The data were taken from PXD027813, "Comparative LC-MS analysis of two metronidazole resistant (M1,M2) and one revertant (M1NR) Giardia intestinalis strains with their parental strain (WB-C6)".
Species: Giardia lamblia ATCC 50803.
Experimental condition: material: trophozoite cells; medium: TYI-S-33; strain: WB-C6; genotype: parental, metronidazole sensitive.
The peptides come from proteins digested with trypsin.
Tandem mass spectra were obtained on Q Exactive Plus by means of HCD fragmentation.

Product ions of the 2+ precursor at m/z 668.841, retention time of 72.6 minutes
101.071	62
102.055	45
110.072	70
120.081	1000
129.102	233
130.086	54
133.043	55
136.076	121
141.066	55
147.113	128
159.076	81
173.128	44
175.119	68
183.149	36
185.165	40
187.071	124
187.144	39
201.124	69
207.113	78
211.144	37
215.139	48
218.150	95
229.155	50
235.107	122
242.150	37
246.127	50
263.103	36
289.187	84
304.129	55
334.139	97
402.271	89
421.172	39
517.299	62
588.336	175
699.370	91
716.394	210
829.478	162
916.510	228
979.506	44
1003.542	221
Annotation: 147.113 is y1, 218.150 is y2, 289.187 is y3, 402.271 is y4, 517.299 is y5, 588.336 is y6, 716.394 is y7, 829.478 is y8, 916.510 is y9, 1003.542 is y10, 187.071 is b2, 334.139 is b3, 421.172 is b4, 129.102 is y1-18, 130.086 is y1-17, 201.124 is y2-17, 699.370 is y7-17, 159.076 is a2, 207.113 is internal FS-28, 235.107 is internal FS, 242.150 is internal LQ, 263.103 is internal DF, 101.071 is imm(Q), 120.081 is imm(F)
Best hit: ADFSSLQADLAAK
Reliability: near certain
PTMs: none
Molecular formula: C58H93N15O21
Theoretical neutral mass: 1335.6670 Da
Cleavages seen: 11 of 12
Taxon: Giardia intestinalis
Observed mass: 1335.667 Da
Residues whose order the peaks leave open: A1-D2